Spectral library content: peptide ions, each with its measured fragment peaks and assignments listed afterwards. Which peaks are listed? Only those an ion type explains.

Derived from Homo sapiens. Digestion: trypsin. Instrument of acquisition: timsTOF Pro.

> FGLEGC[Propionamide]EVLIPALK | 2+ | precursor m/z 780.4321
1242.69 | 14% [y11]
1132.58 | 24% [b10]
1113.63 | 39% [y10]
1104.58 | 12% [a10]
1056.60 | 8% [y9]
906.41 | 21% [b8]
771.42 | 11% [prec-H2O++]
654.46 | 9% [y6]
541.37 | 17% [y5]
428.29 | 100% [y4]
331.24 | 15% [y3]
ID confidence: 99%

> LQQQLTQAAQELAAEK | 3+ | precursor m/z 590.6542
930.49 | 27% [y9]
911.49 | 22% [b8]
859.45 | 83% [y8]
842.42 | 17% [y8-NH3]
840.46 | 11% [b7]
822.45 | 13% [b7-H2O]
788.41 | 100% [y7]
771.39 | 24% [y7-NH3]
770.40 | 11% [y7-H2O]
712.40 | 36% [b6]
694.39 | 40% [b6-H2O]
660.36 | 92% [y6]
611.35 | 40% [b5]
594.32 | 19% [b5-NH3]
531.32 | 27% [y5]
520.78 | 8% [y10-H2O++]
498.27 | 53% [b4]
481.25 | 17% [b4-NH3]
418.23 | 32% [y4]
385.18 | 7% [int QQQ]
353.19 | 9% [b3-NH3]
352.19 | 8% [b3-H2O]
347.20 | 48% [y3]
272.12 | 7% [int AAE]
ID confidence: 99%

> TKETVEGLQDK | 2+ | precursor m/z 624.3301
1247.66 | 87% [prec]
1146.60 | 21% [y10]
1129.58 | 11% [y10-NH3]
1101.56 | 9% [b10]
1018.51 | 100% [y9]
1000.50 | 13% [y9-H2O]
889.46 | 38% [y8]
858.45 | 8% [b8]
840.44 | 4% [b8-H2O]
788.42 | 12% [y7]
689.35 | 15% [y6]
688.35 | 10% [b6]
671.33 | 4% [b6-NH3]
560.31 | 33% [y5]
559.31 | 3% [b5]
541.30 | 6% [b5-H2O]
460.25 | 8% [b4]
390.20 | 11% [y3]
359.20 | 20% [b3]
ID confidence: 99%

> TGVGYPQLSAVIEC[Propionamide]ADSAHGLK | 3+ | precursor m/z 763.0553
1809.92 | 100% [y17]
1584.81 | 10% [y15]
1471.73 | 5% [y14]
1214.58 | 18% [y11]
1101.49 | 18% [y10]
1073.57 | 15% [b11]
1015.52 | 10% [y19++]
986.98 | 5% [y18++]
972.46 | 35% [y9]
956.48 | 5% [b10-H2O]
816.44 | 8% [b8]
798.42 | 13% [y8]
727.38 | 5% [y7]
612.35 | 7% [y6]
596.34 | 14% [int PQLSAV]
542.25 | 7% [y10-H2O++]
497.27 | 13% [int PQLSA]
478.24 | 7% [b5]
478.22 | 11% [y9-NH3++]
450.23 | 22% [a5]
339.20 | 8% [int PQL]
317.22 | 5% [y3]
ID confidence: 99%

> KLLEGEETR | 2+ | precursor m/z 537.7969
1074.58 | 35% [prec]
946.48 | 59% [y8]
929.48 | 2% [y8-NH3]
928.47 | 1% [y8-H2O]
833.40 | 100% [y7]
816.37 | 7% [y7-NH3]
815.39 | 1% [y7-H2O]
720.32 | 57% [y6]
702.30 | 6% [y6-H2O]
670.39 | 1% [b6]
591.27 | 27% [y5]
574.26 | 1% [y5-NH3]
534.24 | 2% [y4]
529.28 | 7% [prec-NH3++]
405.21 | 6% [y3]
355.27 | 4% [b3]
338.25 | 1% [b3-NH3]
337.26 | 4% [b3-H2O]
276.17 | 5% [y2]
ID confidence: 99%